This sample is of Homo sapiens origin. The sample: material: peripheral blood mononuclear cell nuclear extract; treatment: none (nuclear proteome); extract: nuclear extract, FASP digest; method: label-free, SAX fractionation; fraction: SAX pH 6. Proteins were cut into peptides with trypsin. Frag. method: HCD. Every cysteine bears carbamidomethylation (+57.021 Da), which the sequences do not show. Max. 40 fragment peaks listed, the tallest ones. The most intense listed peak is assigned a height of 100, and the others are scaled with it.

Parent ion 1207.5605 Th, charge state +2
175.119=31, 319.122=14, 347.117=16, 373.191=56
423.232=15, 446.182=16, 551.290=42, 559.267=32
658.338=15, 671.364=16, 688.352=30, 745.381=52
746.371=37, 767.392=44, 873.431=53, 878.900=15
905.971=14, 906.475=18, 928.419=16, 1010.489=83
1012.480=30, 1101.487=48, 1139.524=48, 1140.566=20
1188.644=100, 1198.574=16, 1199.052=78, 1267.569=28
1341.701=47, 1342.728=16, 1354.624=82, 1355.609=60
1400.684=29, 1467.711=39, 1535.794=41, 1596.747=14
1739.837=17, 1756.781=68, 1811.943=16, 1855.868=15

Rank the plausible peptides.
VICWVCELSQEHQGHQTFR
Conf.: very strong
Close rivals: none found

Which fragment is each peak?
y1	175.12
int(CW-CO)	319.12
int(CW)	347.12
b3	373.19
y3	423.23
int(CWV)	446.18
y4	551.29
b4	559.27
b5	658.34
y5	688.35
y6	745.38
y7	873.43
y14++	878.90
y15++	928.42
y8	1010.49
y16-H2O++	1012.48
y17++	1101.49
y9	1139.52
prec-H2O++	1198.57
prec-NH3++	1199.05
y10	1267.57
y11	1354.62
y12	1467.71
y13	1596.75
y14	1756.78
y15	1855.87

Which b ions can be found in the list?
b3, b4 and b5.

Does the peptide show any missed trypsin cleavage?
No site was missed.